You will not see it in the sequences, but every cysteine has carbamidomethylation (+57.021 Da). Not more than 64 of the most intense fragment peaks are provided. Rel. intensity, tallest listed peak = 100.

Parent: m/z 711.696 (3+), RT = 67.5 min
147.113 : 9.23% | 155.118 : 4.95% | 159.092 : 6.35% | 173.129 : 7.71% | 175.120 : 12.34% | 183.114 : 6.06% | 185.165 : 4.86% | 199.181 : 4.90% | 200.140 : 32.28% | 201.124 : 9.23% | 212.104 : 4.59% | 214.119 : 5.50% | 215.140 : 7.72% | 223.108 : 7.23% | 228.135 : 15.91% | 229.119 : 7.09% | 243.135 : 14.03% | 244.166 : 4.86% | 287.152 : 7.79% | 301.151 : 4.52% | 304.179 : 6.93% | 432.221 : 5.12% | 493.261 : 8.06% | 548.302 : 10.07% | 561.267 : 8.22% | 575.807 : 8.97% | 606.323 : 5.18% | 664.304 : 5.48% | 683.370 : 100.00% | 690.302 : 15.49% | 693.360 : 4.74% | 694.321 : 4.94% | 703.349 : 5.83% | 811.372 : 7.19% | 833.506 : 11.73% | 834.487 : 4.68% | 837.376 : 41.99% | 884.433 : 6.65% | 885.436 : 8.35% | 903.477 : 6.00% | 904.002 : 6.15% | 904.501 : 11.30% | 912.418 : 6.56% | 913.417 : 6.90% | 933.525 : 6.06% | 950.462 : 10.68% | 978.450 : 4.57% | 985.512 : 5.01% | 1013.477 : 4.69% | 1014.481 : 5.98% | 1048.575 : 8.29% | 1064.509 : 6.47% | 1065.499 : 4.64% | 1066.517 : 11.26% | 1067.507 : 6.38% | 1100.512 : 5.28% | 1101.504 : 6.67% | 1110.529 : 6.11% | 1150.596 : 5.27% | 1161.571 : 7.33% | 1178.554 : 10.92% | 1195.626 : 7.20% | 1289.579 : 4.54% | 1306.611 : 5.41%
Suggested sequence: NITAQVSIQNNLFEEQER 0.99
Theoretical neutral mass: 2132.0498 Da | Share of listed intensity explained: 28% | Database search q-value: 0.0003 | Species: Homo sapiens
Peak identities:
175.120 y1
432.221 y3
561.267 y4
690.302 y5
837.376 y6
950.462 y7
1064.509 y8
1178.554 y9
1306.611 y10
228.135 b2
1289.579 y10-NH3
200.140 a2
301.151 internal TAQ
Probably co-isolated: GKHDFIGEFSTTFEEMQK [z=3] - y1 147.113, y5 664.304, y6 811.372, b8 884.433, y7 912.418

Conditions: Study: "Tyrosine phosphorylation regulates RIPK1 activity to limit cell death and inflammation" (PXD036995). The sample analysed here came from Homo sapiens. Digestion protease: trypsin. Recorded with HCD fragmentation (instrument: Orbitrap Fusion).